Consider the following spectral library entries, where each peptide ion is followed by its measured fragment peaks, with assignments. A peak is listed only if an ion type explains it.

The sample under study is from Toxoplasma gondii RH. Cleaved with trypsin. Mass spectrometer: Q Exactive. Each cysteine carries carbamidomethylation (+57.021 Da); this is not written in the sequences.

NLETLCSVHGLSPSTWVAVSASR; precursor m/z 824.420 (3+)
175.119:10 y1
185.093:6 int. SP
200.140:100 a2
211.107:16 b2-NH3
228.135:44 b2
333.191:7 y3
340.152:7 b3-NH3
357.178:18 b3
420.221:28 y4
440.214:8 b4-H2O
519.289:26 y5
590.328:87 y6
689.397:49 y7
777.910:15 y15(2+)
875.475:24 y8
976.524:11 y9
1063.560:11 y10
1113.551:6 y21-H2O(2+)
1122.553:8 y21(2+)
1160.610:48 y11
1247.645:34 y12
1311.635:8 b12
1360.728:11 y13
1417.748:38 y14
1554.803:18 y15
ID confidence: high, 99%

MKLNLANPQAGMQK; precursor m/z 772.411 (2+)
129.103:100 y1-H2O
130.087:6 y1-NH3
147.113:7 y1
226.120:9 int. PQ
228.135:17 int. LN
257.161:7 y2-H2O
258.145:12 y2-NH3
260.143:22 b2
275.171:6 y2
297.157:5 int. PQA
341.218:6 int. LNL
354.176:5 int. PQAG
355.219:11 b3-H2O
373.227:19 b3
406.212:5 y3
463.234:19 y4
470.247:7 b4-NH3
485.219:5 int. PQAGM
534.271:21 y5
600.352:5 b5
613.274:6 int. PQAGMQ
671.391:5 b6
759.383:56 y7
785.441:7 b7
873.426:18 y8
944.464:24 y9
1057.551:8 y10
1171.593:15 y11
1284.678:12 y12
ID confidence: high, 99%